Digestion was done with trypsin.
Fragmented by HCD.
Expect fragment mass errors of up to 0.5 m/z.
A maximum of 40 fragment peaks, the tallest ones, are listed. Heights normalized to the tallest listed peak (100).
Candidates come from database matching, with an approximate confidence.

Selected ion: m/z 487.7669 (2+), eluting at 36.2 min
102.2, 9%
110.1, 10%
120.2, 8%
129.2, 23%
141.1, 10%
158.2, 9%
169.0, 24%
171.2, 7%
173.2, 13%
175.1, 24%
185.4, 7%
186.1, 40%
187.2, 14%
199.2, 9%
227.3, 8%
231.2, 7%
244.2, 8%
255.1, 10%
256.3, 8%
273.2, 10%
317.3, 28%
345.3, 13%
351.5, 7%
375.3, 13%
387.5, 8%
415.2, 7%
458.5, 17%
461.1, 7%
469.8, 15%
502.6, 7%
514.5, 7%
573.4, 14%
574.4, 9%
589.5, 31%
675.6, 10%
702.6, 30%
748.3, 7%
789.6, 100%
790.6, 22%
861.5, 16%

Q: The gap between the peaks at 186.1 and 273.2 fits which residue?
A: The two peaks differ by 87.1; this matches serine (S), residue mass 87.0.

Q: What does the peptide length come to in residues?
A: A total of 9 residues.

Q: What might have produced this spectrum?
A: GQSLTLAER, almost certain, 99%

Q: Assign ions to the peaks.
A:
a2 or y1-NH3 158.2
b2-NH3 169.0
y1 175.1
b2 186.1
b3 273.2
y3 375.3
y5 589.5
y6 702.6
y7 789.6
y7 isotope 790.6

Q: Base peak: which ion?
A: m/z 789.6 is due to y7, that is, the last 7 residues (SLTLAER), charge 1+.

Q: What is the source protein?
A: Lipoprotein (DR_1706, Q9RTQ0), residues 58 to 66.

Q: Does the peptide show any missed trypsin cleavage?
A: No, none.